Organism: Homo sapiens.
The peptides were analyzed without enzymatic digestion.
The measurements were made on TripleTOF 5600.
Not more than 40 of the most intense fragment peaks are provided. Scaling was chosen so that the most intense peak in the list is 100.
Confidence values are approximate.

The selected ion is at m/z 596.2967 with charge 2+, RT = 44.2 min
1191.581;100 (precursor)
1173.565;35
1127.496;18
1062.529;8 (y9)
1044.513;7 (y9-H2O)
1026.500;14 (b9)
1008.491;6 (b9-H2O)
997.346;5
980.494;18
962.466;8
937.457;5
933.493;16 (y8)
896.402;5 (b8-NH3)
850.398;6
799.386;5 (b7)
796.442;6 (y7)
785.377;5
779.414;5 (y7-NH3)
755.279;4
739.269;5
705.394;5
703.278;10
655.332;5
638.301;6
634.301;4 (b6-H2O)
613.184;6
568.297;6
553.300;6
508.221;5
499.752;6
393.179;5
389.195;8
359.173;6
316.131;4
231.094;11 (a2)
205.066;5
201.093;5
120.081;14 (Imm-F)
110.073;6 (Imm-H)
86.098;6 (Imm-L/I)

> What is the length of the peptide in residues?
It has 10 residues.

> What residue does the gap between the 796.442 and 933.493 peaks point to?
gap=137.051; residue=histidine (H); residue mass=137.059

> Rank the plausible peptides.
#1 EEHGKAFNLF (99%)